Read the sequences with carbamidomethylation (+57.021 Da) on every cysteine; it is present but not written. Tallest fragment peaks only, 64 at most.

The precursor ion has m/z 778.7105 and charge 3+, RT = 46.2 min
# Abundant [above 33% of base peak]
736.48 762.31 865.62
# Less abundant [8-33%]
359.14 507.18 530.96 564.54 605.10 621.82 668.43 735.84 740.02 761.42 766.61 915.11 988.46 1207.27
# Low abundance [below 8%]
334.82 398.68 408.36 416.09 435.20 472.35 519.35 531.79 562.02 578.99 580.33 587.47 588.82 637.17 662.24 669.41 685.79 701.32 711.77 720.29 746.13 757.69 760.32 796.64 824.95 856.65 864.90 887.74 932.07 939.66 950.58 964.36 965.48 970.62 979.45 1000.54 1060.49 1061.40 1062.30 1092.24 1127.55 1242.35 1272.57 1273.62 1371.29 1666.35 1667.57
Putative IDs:
  AS[+79.9663]PVAVGSSGAGADPSFQPVLPSR (prob. 90%)
Mods: phosphorylation on S2
Formula: C98H157N28O36P
Bond coverage: 10 of 23
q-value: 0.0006
From protein: Transcription factor Gibbin (Ahdc1, Q6PAL7)
Position in protein: 891-914
Observed mass: 2333.110 Da
Stretches of unproven order: A1-V4, S8-A11, G12-A13, P15-Q18, P19-V20, P22-R24
Peak annotations: y3 (359.14), y6 (668.43), y10 (1127.55), y10++ (564.54), y11 (1242.35), y11++ (621.82), y13++ (685.79), y18++ (865.62), y19++ (915.11), y20++ (950.58), b4 (435.20), b6 (605.10), b7 (662.24), b11 (964.36), b13 (1092.24), b14 (1207.27), b20++ (932.07), b21++ (988.46), b6-H3PO4 (507.18), b21-H2O++ (979.45), y6 M+1 (669.41)

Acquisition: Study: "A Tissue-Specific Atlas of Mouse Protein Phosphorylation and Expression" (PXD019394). The origin of the sample is Mus musculus. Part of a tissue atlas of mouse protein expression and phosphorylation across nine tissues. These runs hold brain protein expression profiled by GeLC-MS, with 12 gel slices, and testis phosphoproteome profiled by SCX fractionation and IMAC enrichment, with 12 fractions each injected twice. Recorded for this sample: run type: fraction series; material: testis; extract: phosphopeptides, SCX-IMAC enrichment; fraction: 3. Digestion enzyme: trypsin. Instrument used: LTQ Orbitrap. Fragmentation used: CID. Fragment tolerance: 0.5 m/z.